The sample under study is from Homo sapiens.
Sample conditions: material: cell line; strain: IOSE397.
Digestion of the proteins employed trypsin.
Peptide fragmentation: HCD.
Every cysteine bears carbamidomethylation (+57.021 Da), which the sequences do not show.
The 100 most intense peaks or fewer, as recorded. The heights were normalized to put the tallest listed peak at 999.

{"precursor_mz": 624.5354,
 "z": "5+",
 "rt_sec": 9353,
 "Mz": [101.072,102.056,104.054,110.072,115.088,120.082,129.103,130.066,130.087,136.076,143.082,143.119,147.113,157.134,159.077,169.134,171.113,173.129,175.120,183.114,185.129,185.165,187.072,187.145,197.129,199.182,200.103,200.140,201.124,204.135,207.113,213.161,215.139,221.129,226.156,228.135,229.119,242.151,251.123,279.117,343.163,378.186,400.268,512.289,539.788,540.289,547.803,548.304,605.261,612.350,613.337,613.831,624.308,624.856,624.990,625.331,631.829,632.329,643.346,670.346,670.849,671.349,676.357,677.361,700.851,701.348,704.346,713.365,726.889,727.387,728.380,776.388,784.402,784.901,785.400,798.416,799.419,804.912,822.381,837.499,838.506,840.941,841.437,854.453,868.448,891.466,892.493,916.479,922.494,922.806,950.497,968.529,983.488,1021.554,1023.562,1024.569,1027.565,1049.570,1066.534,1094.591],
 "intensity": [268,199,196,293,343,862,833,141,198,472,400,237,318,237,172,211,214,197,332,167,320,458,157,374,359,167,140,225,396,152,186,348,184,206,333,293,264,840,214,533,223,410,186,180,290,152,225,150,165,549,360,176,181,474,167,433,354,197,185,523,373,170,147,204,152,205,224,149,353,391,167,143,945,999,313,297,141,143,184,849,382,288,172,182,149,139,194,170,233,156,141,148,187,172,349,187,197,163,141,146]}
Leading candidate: AAVLGEN[Deamidated]GRVLAGQTLDINMAGEPKPDRPK (prob. 80%); AAVLGENGRVLAGQ[Deamidated]TLDINMAGEPKPDRPK (prob. 5%)
Protein's organism: Homo sapiens; Observed mass: 3117.641 Da
Peak identities under the best match: 101.072 (imm Q), 102.056 (imm E), 104.054 (imm M), 115.088 (a2), 129.103 (y1-H2O), 130.087 (y1-NH3), 143.082 (b2), 147.113 (y1), 226.156 (y2-H2O), 242.151 (b3), 343.163 (internal-DIN), 400.268 (y3), 512.289 (y9++), 547.803 (y10++), 548.304 (y10++ isotope), 612.350 (y5), 670.346 (y12++), 670.849 (y12++ isotope), 671.349 (y12++ 2nd isotope), 726.889 (y13++), 727.387 (y13++ isotope), 784.402 (y14++), 784.901 (y14++ isotope), 785.400 (y14++ 2nd isotope), 837.499 (y7), 838.506 (y7 isotope), 840.941 (y15++), 841.437 (y15++ isotope), 891.466 (y16++), 968.529 (b10), 1023.562 (y9), 1024.569 (y9 isotope), 1094.591 (y10)